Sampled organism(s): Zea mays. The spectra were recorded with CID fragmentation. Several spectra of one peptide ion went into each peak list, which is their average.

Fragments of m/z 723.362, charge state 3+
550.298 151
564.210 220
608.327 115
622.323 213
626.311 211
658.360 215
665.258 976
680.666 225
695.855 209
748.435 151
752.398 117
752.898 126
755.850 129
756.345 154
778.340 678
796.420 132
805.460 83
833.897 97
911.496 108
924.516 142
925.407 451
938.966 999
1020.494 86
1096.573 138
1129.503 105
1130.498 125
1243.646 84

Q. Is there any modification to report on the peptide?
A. Affirmative: carbamidomethylation on C16.

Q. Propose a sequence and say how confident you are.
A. GAYPLRPGVQGFFITC[+57.0215]DGGR - firm, 99%

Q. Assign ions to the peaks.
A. 564.21 = y5, 622.32 = b12++, 626.31 = y17+++, 658.36 = b6, 665.26 = y6, 680.67 = y18+++, 695.86 = b13++, 752.40 = b14++, 752.90 = b14++ isotope, 755.85 = y14++, 756.35 = y14++ isotope, 778.34 = y7, 833.90 = y15++, 911.50 = b9, 925.41 = y8, 938.97 = y17++, 1020.49 = y18++, 1096.57 = b11, 1129.50 = y10, 1130.50 = y10 isotope, 1243.65 = b12